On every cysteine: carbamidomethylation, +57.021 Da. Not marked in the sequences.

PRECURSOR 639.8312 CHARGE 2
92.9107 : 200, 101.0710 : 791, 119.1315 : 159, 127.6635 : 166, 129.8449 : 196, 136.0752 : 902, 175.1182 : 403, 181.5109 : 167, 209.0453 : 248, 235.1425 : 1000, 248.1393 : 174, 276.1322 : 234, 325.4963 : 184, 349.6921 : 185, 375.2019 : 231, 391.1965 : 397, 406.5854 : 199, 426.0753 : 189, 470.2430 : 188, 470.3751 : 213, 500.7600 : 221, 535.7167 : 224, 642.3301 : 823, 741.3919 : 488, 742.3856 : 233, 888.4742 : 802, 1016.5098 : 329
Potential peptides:
- YVQFVTATGHR (confidence 99%)
PTMs: none
Matched intensity: 71%
Backbone bonds with an ion: 6 of 10
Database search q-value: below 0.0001
Protein: Sulfatase-modifying factor enzyme-like domain-containing protein (NITMOv2_4526, A0A0K2GIZ1)
Protein positions: 83-93
Species: Nitrospira moscoviensis
Order not fixed by the main ion series: Y1-V2, T6-A7, T8-H10
Fragment assignments: y1 at 175.1182 | y4 at 470.2430 | y6 at 642.3301 | y7 at 741.3919 | y8 at 888.4742 | y9 at 1016.5098 | b3 at 391.1965 | a2 at 235.1425 | int(QF-CO) at 248.1393 | int(QF) at 276.1322 | int(VQF) at 375.2019 | imm(Q) at 101.0710 | imm(Y) at 136.0752

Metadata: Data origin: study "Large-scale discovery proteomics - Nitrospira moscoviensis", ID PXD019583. Derived from Nitrospira moscoviensis. Recorded for this sample: run type: fraction series; strain: M-1; genome: NZ_CP011801.1; material: cells; medium: NOB mineral salts medium with nitrite; setting: membrane bioreactor, steady state; extract: soluble protein fraction, high pH reversed-phase fractionated; fraction: high pH fraction 6. Peptides were produced with trypsin as the protease. Measured on Q Exactive.